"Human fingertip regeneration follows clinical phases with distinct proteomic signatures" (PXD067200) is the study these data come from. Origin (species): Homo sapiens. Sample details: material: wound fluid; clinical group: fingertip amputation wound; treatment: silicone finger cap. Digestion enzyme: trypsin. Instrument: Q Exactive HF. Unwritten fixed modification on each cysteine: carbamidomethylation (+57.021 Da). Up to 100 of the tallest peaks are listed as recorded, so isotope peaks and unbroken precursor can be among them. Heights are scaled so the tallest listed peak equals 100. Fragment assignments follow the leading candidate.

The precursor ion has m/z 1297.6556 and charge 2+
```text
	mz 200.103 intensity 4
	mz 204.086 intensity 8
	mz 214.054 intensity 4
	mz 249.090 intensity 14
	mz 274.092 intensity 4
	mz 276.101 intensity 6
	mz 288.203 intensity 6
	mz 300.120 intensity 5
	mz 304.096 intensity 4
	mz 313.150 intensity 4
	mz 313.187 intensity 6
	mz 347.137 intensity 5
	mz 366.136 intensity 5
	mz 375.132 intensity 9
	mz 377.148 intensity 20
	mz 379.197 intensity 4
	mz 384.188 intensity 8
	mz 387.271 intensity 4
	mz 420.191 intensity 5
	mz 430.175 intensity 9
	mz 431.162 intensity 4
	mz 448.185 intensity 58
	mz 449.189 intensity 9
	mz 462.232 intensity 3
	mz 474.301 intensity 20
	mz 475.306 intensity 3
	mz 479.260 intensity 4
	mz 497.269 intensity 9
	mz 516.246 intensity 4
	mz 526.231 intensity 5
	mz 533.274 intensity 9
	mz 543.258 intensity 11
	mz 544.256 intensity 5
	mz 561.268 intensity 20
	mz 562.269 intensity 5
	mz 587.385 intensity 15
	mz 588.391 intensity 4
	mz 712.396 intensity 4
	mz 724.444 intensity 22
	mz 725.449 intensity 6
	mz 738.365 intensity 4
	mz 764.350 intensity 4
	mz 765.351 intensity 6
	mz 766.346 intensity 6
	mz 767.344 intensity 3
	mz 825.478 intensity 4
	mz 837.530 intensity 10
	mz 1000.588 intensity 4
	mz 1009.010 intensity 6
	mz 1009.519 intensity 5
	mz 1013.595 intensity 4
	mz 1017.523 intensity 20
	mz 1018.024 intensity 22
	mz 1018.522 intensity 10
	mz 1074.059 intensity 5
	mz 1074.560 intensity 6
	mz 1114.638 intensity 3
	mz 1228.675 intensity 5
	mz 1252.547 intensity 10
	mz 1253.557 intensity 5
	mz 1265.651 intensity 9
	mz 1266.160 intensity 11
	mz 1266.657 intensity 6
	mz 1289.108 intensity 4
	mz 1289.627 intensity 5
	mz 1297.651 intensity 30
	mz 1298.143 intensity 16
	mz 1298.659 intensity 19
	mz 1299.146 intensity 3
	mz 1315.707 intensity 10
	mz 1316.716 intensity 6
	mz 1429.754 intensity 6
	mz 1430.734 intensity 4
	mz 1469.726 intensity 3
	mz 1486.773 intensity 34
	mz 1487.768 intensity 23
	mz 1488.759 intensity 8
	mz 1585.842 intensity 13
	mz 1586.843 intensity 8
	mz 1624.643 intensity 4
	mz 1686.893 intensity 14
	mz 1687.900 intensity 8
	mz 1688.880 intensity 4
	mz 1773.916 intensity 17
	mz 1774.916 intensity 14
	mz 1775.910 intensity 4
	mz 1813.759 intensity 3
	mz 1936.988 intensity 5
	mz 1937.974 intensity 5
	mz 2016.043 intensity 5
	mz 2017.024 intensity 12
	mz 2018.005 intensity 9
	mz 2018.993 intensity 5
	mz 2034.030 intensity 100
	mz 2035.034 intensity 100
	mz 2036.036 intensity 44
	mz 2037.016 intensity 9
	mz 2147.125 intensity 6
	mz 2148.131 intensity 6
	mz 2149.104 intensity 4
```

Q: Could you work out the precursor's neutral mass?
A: 2593.297 Da [(m/z − 1.00728) × 2].

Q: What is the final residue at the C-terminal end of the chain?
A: Arginine, i.e. R.

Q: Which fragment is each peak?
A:
288.203,y2 +LR
387.271,y3 +V
474.301,y4 +S
587.385,y5 +L
724.444,y6 +H
837.530,y7 +L
1000.588,y8 +Y
1114.638,y9 +N
1228.675,y10 +N
1315.707,y11 +S
1429.754,y12 +N
1486.773,y13 +G
1585.842,y14 +V
1686.893,y15 +T
1773.916,y16 +S
1936.988,y17 +Y
2034.030,y18 +P
1017.523,y18^2+
2147.125,y19 +L
1074.059,y19^2+
249.090,b2 +TM[Oxidation]
377.148,b3 +Q
448.185,b4 +A
561.268,b5 +L
1469.726,y13-NH3
2016.043,y18-H2O
2017.024,y18-NH3
1009.010,y18-NH3^2+
313.150,b3-CH4SO
384.188,b4-CH4SO
430.175,b4-H2O
431.162,b4-NH3
497.269,b5-CH4SO
543.258,b5-H2O
420.191,a4
533.274,a5
1265.651,precursor-CH4SO^2+
1297.651,precursor^2+
200.103,QA internal
276.101,M[Oxidation]Q internal
313.187,QAL internal
347.137,M[Oxidation]QA internal
449.189,b4 M+1
475.306,y4 M+1
562.269,b5 M+1
588.391,y5 M+1
725.449,y6 M+1
1009.519,y18-NH3^2+ M+1
1018.024,y18^2+ M+1
1018.522,y18^2+ M+2
1074.560,y19^2+ M+1
1266.160,precursor-CH4SO^2+ M+1
1266.657,precursor-CH4SO^2+ M+2
1298.143,precursor^2+ M+1
1316.716,y11 M+1
1487.768,y13 M+1
1488.759,y13 M+2
1586.843,y14 M+1
1687.900,y15 M+1
1774.916,y16 M+1
1775.910,y16 M+2
2035.034,y18 M+1
2036.036,y18 M+2
2148.131,y19 M+1

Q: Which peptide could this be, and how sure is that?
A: TM[Oxidation]QALPYSTVGNSNNYLHLSVLR (99%)

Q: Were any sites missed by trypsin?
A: It has none.